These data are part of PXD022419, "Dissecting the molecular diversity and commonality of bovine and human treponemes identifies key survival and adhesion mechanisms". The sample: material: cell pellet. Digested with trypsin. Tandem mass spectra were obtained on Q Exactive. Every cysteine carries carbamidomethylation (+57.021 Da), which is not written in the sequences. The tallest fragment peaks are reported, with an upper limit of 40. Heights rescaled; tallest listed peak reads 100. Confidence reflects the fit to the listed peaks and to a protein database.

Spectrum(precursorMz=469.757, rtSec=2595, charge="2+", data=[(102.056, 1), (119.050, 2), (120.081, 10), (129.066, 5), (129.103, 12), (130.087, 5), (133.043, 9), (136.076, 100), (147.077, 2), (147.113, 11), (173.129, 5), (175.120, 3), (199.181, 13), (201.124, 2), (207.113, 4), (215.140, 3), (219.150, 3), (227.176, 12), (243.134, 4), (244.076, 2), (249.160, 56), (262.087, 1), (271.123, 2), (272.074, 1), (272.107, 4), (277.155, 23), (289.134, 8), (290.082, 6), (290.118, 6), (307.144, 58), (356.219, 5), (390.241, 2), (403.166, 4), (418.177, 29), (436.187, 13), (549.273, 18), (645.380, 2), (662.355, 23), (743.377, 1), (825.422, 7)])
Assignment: LLEYLCK (leaning); or IYLECIK (doubtful)
Precursor neutral mass: 937.499 Da
Assignments, taking the likeliest candidate:
136.08: immonium Y
307.14: y2+
249.16: internal YL-CO
277.16: internal YL
199.18: a2+
129.10: y1-H2O+
227.18: b2+
147.11: y1+
133.04: immonium C(cam)
289.13: y2-H2O+
825.42: y6+
290.12: y2-NH3+
130.09: y1-NH3+
356.22: b3+
243.13: internal LE
215.14: internal LE-CO
102.06: immonium E